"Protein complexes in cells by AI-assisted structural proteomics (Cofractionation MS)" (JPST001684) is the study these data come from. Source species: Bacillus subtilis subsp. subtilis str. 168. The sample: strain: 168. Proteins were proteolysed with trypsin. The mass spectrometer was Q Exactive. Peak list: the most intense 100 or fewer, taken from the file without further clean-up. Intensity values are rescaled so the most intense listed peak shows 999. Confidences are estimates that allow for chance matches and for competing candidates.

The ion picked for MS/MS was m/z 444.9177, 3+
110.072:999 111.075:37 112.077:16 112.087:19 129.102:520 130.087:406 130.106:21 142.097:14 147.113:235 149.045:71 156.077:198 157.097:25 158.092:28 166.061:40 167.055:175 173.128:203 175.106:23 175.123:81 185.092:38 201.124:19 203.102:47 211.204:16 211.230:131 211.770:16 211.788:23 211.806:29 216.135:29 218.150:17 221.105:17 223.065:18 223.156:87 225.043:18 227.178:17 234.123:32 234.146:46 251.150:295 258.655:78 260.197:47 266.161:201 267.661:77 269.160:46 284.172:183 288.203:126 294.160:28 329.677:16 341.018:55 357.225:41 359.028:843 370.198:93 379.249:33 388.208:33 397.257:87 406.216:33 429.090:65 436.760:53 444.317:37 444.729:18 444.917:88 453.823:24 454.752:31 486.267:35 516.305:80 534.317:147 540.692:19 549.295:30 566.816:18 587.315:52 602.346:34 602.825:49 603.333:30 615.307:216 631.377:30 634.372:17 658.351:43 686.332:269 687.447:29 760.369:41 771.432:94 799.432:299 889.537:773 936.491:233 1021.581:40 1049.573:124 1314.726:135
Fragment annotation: 147.113: y1 +K, 284.172: y2 +H, 397.257: y3 +L, 534.317: y4 +H, 267.661: y4 2+, 566.816: y9 2+, 201.124: b2 +SL, 357.225: b3 +R, 486.267: b4 +E, 615.307: b5 +E, 799.432: b7 +AL, 936.491: b8 +H, 1049.573: b9 +L, 129.102: y1-H2O, 130.087: y1-NH3, 266.161: y2-H2O, 516.305: y4-H2O, 173.128: a2, 587.315: a5, 771.432: a7, 1021.581: a9, 444.917: prec 3+, 388.208: internal HLH, 110.072: immonium H, 112.087: immonium R-NH3, 111.075: immonium H iso1, 130.106: y1-H2O iso1
Possible peptides:
1) SLREEALHLHK - confident, 99%
Mods: none
Error: +0.2 ppm
Intensity explained: 49%
From protein: Bifunctional malic/malolactic enzyme (ytsJ, O34962)
Taxon: Bacillus subtilis
Measured neutral mass: 1331.731 Da
Residues the ladder does not order: S1-L2, A6-L7